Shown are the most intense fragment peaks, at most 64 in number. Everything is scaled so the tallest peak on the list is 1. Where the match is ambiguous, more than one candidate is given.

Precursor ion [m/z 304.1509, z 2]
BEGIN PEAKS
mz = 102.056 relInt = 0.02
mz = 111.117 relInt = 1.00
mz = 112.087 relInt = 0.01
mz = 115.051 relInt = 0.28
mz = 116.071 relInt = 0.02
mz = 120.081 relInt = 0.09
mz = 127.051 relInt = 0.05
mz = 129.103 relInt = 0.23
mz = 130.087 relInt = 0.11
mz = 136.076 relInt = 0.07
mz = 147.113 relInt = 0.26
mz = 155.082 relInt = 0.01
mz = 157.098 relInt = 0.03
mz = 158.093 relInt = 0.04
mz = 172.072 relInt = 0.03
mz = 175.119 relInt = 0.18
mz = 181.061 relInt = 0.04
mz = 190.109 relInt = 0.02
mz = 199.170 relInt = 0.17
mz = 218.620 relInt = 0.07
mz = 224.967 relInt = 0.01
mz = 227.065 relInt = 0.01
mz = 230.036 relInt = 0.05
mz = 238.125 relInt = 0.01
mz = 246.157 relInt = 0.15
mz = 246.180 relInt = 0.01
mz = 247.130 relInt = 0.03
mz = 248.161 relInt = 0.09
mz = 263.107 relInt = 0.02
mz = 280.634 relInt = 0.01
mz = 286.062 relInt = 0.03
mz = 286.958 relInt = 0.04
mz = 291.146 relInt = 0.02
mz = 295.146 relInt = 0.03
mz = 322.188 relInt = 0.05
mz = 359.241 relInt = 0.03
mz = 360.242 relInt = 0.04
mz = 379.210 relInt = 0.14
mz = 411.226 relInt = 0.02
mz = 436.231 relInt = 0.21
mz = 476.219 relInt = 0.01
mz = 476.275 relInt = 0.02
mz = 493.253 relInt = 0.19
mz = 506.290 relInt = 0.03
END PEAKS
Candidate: GGGGGFR
P(correct): 95%
Molecular formula: C25H38N10O8
Calculated mass: 606.2874 Da
Precursor mass error: -0.3 ppm
Explained intensity: 34%
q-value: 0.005
Peptide ends: one end was not made by the enzyme
Interpreted peaks: y1 175.119, y2 322.188, y3 379.210, y4 436.231, y4^2+ 218.620, y5 493.253, y5^2+ 247.130, b2 115.051, b3 172.072, y1-NH3 158.093, parent-H2O^2+ 295.146, imm R-NH3 112.087, imm F 120.081

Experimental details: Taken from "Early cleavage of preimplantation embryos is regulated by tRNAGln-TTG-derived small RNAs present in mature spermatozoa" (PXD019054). The sample was sourced from Sus scrofa domesticus. The sample: material: mature oocyte lysate; extract: RNA pull-down eluate. Digest: trypsin. The mass spectrometer used for acquisition was Q Exactive HF.